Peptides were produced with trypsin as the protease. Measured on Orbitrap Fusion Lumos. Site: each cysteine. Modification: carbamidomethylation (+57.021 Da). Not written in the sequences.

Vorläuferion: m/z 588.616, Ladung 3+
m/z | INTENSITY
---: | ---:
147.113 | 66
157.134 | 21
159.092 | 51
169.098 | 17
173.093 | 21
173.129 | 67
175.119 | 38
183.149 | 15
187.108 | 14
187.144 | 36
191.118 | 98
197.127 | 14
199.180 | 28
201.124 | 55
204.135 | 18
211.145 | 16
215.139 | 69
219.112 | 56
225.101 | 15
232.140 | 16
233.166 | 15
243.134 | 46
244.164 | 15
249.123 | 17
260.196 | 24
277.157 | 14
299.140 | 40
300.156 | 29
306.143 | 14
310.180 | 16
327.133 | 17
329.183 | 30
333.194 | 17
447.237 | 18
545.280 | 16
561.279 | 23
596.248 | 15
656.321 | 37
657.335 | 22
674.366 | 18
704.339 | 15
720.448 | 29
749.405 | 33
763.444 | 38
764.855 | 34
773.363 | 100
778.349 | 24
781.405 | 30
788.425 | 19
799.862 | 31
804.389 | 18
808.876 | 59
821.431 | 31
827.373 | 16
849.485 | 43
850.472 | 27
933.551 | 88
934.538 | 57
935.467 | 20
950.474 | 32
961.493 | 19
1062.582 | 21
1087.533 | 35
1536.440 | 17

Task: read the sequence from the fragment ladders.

The precursor m/z of 588.616 at charge 3+ translates to a neutral mass of 1762.826 Da.

Here is the y series, read from the C-terminus and starting from water plus a proton (19.018):
y1 147.113: +128.095 = K
y2 333.194: +186.081 = W
y3 447.237: +114.043 = N
y4 561.279: +114.042 = N
y5 674.366: +113.087 = L/I
y6 821.431: +147.065 = F
y7 950.474: +129.043 = E
y8 1087.533: +137.059 = H
Final y -> MH+: 676.30 = a gap, not read here

Stepping through the b ions from the N-terminus, beginning from a proton (1.007):
b2 219.112: +218.105 = maybe A + F; order not shown
b3 306.143: +87.031 = S

Given the precursor mass, the b ion at 306.143 and the y ion at 1087.533 break bonds that are 371.16 apart: a gap, not read here

That gives (218.105 Da)S(371.16 Da)HEFLNNWK; these steps do not settle the rest. Leu and Ile weigh the same, so both are written L.

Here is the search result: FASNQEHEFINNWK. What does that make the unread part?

218.105: FA, 218.106 by calculation
371.16: NQE, 371.144 by calculation
The whole peptide comes to 1762.806 Da, against 1762.826 measured.

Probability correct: 0.90
Peak labels: 147.113 [y1+]; 333.194 [y2+]; 447.237 [y3+]; 561.279 [y4+]; 674.366 [y5+]; 821.431 [y6+]; 950.474 [y7+]; 1087.533 [y8+]; 773.363 [y12++]; 808.876 [y13++]; 219.112 [b2+]; 306.143 [b3+]; 657.335 [y5-NH3+]; 764.855 [y12-NH3++]; 799.862 [y13-H2O++]; 191.118 [a2+]; 159.092 [immonium W]